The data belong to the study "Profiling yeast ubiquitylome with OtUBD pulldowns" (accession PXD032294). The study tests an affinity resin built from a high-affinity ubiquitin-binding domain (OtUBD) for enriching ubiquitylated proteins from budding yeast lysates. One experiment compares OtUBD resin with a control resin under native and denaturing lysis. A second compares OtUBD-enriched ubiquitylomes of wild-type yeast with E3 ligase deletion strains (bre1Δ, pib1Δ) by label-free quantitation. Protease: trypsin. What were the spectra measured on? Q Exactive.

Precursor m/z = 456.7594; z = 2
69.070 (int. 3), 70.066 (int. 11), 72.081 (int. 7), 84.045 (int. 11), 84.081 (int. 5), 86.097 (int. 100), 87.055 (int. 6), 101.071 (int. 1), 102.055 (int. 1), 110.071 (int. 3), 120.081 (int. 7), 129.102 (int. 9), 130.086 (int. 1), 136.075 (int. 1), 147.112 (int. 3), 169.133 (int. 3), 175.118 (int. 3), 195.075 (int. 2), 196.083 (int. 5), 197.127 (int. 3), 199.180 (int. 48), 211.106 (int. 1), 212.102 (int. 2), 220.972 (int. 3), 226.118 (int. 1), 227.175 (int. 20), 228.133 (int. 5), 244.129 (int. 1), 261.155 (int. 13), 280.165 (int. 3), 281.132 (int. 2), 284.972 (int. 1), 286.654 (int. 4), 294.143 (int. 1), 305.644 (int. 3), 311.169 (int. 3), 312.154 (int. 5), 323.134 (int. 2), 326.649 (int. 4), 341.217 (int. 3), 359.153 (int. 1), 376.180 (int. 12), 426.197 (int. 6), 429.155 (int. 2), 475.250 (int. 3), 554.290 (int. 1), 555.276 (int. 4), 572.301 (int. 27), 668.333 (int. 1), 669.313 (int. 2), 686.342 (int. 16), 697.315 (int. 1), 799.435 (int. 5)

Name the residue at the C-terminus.
That is lysine (K).

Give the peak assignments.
{"imm(P)": 70.066, "imm(V)": 72.081, "imm(K-NH3)": 84.081, "imm(L/I)": 86.097, "imm(N)": 87.055, "y1-H2O+": 129.102, "y1-NH3+": 130.086, "y1+": 147.112, "internal PV-CO": 169.133, "internal PV": 197.127, "a2+": 199.180, "internal NP": 212.102, "b2+": 227.175, "internal LN": 228.133, "y2-NH3+": 244.129, "y2+": 261.155, "y5++": 286.654, "internal NPV": 311.169, "internal PVD": 312.154, "b3+": 341.217, "y3-NH3+": 359.153, "y3+": 376.180, "internal NPVD": 426.197, "y4+": 475.250, "y5-H2O+": 554.290, "y5-NH3+": 555.276, "y5+": 572.301, "y6-H2O+": 668.333, "y6-NH3+": 669.313, "y6+": 686.342, "y7+": 799.435}

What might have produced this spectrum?
ILNPVDNK
Estimated confidence: 99%